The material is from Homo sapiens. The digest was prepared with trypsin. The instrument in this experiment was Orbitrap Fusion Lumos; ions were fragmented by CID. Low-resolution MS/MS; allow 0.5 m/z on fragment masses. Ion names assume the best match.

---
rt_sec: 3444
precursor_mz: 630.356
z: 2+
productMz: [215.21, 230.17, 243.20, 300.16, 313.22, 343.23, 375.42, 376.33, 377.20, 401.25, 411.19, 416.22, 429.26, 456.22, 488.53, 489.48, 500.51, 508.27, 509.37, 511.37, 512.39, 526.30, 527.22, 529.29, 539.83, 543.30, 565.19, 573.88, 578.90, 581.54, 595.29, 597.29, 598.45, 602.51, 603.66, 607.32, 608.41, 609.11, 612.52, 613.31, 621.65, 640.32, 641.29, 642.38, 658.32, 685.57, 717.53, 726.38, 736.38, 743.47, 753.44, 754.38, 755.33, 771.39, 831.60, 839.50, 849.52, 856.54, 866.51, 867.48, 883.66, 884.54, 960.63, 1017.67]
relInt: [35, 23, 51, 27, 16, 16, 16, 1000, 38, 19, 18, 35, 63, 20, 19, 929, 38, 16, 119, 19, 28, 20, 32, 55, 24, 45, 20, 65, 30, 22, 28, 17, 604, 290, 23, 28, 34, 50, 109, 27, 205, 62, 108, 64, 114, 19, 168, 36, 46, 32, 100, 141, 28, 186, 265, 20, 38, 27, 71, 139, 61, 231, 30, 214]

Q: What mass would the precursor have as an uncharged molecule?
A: Neutral mass: 1258.697 Da; formula: (m/z − 1.00728) × 2.

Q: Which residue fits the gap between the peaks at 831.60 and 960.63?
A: A difference of 129.03 is observed; it matches glutamate (E), residue mass 129.04.

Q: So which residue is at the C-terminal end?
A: K, lysine.

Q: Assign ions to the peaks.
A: 376.33 is y1 +K[+229.1629] | 489.48 is y2 +L | 602.51 is y3 +L | 717.53 is y4 +D | 831.60 is y5 +N | 960.63 is y6 +E | 1017.67 is y7 +G | 509.37 is y7²⁺ | 573.88 is y8²⁺ +E | 243.20 is b2 +LE | 300.16 is b3 +G | 429.26 is b4 +E | 543.30 is b5 +N | 658.32 is b6 +D | 771.39 is b7 +L | 884.54 is b8 +L | 526.30 is b5-NH3 | 640.32 is b6-H2O | 641.29 is b6-NH3 | 753.44 is b7-H2O | 754.38 is b7-NH3 | 866.51 is b8-H2O | 867.48 is b8-NH3 | 215.21 is a2 | 856.54 is a8 | 621.65 is p-H2O²⁺ | 377.20 is y1 M+1 | 603.66 is y3 M+1 | 755.33 is b7-NH3 M+1

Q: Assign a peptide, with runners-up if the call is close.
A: LEGENDLLK[+229.1629], probability 0.99

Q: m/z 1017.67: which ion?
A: Ion y7 is the peak at m/z 1017.67: the last 7 residues (GENDLLK), charge 1+.